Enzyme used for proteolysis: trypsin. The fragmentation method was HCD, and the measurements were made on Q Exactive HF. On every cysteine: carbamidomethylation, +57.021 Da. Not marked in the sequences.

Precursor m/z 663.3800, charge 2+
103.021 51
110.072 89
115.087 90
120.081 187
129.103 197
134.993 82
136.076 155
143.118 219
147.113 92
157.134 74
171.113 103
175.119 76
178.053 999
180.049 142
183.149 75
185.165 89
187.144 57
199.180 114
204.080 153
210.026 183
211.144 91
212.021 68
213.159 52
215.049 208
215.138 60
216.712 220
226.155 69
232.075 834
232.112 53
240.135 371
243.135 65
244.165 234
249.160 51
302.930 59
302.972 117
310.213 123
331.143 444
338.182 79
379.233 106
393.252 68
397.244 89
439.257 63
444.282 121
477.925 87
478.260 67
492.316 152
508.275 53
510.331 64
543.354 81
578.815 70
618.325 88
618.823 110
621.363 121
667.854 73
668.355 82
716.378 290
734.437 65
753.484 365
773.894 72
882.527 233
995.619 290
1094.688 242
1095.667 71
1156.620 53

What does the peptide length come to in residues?
A total of 12 residues.

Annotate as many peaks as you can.
- y1-H2O, 129.103
- y1, 147.113
- a2, 204.080
- y2-H2O, 226.155
- b2, 232.075
- y2, 244.165
- PIV internal, 310.213
- b3, 331.143
- PIVS internal, 397.244
- VIEP internal, 439.257
- y4, 444.282
- PIVSI internal, 510.331
- y5, 543.354
- y7, 753.484
- y8, 882.527
- y9, 995.619
- y10, 1094.688

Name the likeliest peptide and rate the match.
ACVIEPIVSIPK (99%)

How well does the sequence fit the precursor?
The m/z calculates to 663.3785, so the error is +2.3 ppm.